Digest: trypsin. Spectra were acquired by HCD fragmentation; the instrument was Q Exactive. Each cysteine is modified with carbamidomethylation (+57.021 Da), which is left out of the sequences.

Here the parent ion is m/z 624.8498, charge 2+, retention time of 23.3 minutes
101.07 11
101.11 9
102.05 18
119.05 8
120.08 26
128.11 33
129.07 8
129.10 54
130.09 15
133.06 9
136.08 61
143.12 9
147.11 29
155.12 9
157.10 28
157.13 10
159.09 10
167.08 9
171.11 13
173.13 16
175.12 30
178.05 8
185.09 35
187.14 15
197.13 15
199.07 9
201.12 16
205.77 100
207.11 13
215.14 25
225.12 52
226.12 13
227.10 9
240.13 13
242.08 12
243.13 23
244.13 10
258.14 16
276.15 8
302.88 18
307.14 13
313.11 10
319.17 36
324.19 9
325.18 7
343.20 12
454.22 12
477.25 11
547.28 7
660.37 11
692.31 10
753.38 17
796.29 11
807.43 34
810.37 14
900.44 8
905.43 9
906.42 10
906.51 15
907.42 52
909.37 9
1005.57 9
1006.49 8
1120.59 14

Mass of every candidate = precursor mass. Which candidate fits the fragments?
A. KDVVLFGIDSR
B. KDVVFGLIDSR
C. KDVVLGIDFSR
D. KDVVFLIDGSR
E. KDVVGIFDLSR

D - KDVVFLIDGSR. Number of matched b and y ions: 8 for A, 8 for B, 8 for C, 10 for D and 8 for E.

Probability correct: 99%
Marked peaks:
- 319.17: y3
- 807.43: y7
- 175.12: y1
- 120.08: imm(F)
- 906.51: y8
- 1120.59: y10
- 226.12: b2-H2O
- 343.20: b3
- 660.37: y6
- 244.13: b2
- 101.11: a1
- 227.10: b2-NH3
- 1005.57: y9
- 547.28: y5
- 325.18: b3-H2O